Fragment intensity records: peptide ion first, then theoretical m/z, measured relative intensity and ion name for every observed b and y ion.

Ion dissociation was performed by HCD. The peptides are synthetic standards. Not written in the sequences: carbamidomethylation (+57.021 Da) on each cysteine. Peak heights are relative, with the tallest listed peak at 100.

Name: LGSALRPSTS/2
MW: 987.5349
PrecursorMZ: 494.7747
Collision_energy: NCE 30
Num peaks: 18
106.050 22 y1
171.113 39 b2
207.098 9 y2
258.145 16 b3
329.182 7 b4
330.687 2 y6++
391.182 19 y4
409.722 1 y8++
438.233 11 y9++
442.253 6 b9++
547.283 31 y5
598.367 20 b6
660.367 52 y6
731.405 31 y7
782.452 6 b8
818.437 53 y8
875.458 100 y9
883.500 4 b9

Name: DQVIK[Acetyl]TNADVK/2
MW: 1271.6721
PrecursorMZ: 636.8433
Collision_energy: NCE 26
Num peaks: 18
147.113 6 y1
244.093 100 b2
246.181 9 y2
343.161 61 b3
361.208 5 y3
409.224 2 y7++
432.245 3 y4
456.245 13 b4
465.766 14 y8++
515.301 16 y9++
546.288 11 y5
626.351 7 b5
647.336 44 y6
727.398 2 b6
817.441 78 y7
912.479 3 b8
930.525 89 y8
1029.594 49 y9

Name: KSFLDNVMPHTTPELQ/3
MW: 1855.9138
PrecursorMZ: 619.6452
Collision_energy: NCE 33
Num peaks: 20
147.076 100 y1
216.134 3 b2
260.160 19 y2
363.203 1 b3
476.287 3 b4
486.256 2 y4
585.292 8 b10++
591.314 7 b5
635.816 9 b11++
686.340 13 b12++
705.357 4 b6
734.866 2 b13++
799.388 27 b14++
804.425 7 b7
855.930 4 b15++
935.466 9 b8
1032.518 1 b9
1169.577 2 b10
1270.625 2 b11
1371.673 1 b12

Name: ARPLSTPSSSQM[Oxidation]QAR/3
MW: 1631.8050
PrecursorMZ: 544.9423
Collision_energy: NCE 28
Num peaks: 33
175.119 7 y1
228.146 6 b2
246.156 7 y2
261.129 2 y4++
313.685 2 b6++
325.158 5 y5++
362.211 9 b7++
368.674 11 y6++
374.215 11 y3
405.727 8 b8++
412.190 9 y7++
438.282 8 b4
449.243 2 b9++
492.759 2 b10++
504.232 75 y9++
521.250 31 y4
525.314 14 b5
554.756 4 y10++
556.788 2 b11++
626.362 100 b6
630.306 3 b12++
649.309 21 y5
694.335 1 b13++
703.341 2 y13++
729.854 2 b14++
736.341 22 y6
810.447 15 b8
823.373 23 y7
897.479 7 b9
910.405 17 y8
984.511 2 b10
1007.457 13 y9
1112.569 2 b11

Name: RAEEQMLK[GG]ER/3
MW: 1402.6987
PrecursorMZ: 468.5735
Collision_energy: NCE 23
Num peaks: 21
175.119 8 y1
228.146 3 b2
243.619 1 b4++
273.653 6 y3++
304.162 25 y2
307.648 20 b5++
330.195 25 y4++
357.188 7 b3
373.169 10 b6++
395.716 14 y5++
429.711 4 b7++
459.745 4 y6++
486.231 25 b4
546.299 100 y3
550.779 7 b8++
614.289 91 b5
615.301 24 b9++
659.383 78 y4
745.330 60 b6
790.424 31 y5
858.414 11 b7

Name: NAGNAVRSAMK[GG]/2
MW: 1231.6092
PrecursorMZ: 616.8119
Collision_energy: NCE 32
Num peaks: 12
186.087 67 b2
261.156 68 y1
392.196 23 y2
428.189 17 b5
559.790 36 y10++
706.366 32 y5
805.435 44 y6
841.427 21 b9
876.472 37 y7
972.468 57 b10
990.515 51 y8
1047.536 100 y9

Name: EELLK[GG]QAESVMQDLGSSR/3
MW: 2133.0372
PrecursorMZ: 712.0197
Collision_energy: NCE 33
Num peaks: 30
175.119 5 y1
259.092 35 b2
262.151 6 y2
349.183 8 y3
372.177 21 b3
381.691 3 y7++
406.204 55 y4
447.211 8 y8++
485.261 6 b4
519.289 55 y5
571.788 1 b9++
634.315 79 y6
640.301 5 y12++
727.398 4 b5
762.374 91 y7
808.385 3 b13++
825.399 12 y14++
855.457 3 b6
881.941 4 y15++
893.415 100 y8
926.494 3 b7
938.483 2 y16++
992.483 16 y9
1055.537 3 b8
1079.515 28 y10
1142.569 4 b9
1208.558 12 y11
1241.637 3 b10
1279.595 14 y12
1407.653 7 y13

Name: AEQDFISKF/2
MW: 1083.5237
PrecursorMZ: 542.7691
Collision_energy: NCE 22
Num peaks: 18
166.086 34 y1
201.087 67 b2
294.181 22 y2
329.146 19 b3
381.213 54 y3
442.729 52 y7++
444.173 13 b4
460.230 16 b8++
494.297 24 y4
507.251 10 y8++
591.241 23 b5
641.366 23 y5
704.325 34 b6
756.393 49 y6
791.357 19 b7
884.451 100 y7
919.452 20 b8
1013.494 4 y8

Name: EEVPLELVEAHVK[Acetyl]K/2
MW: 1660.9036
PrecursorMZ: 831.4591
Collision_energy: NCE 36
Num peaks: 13
147.113 10 y1
259.092 100 b2
317.218 48 y2
416.287 26 y3
553.346 39 y4
624.383 31 y5
652.882 18 y11++
753.425 36 y6
852.494 32 y7
965.578 37 y8
1094.620 45 y9
1207.704 18 y10
1304.757 42 y11

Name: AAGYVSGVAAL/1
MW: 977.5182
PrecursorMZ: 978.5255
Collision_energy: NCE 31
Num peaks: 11
143.081 14 b2
200.103 27 b3
203.139 9 y2
274.176 19 y3
363.166 95 b4
462.235 52 b5
549.267 17 b6
606.288 100 b7
705.357 73 b8
776.394 33 b9
847.431 13 b10

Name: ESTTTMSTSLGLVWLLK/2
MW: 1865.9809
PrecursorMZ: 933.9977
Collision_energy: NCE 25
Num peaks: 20
147.113 10 y1
217.082 3 b2
260.197 23 y2
318.130 3 b3
373.281 22 y3
419.177 4 b4
520.225 10 b5
559.360 51 y4
651.265 12 b6
658.429 22 y5
771.513 9 y6
828.534 65 y7
941.618 30 y8
1028.650 46 y9
1096.483 3 b11
1129.698 44 y10
1216.730 100 y11
1347.771 44 y12
1448.818 24 y13
1549.866 3 y14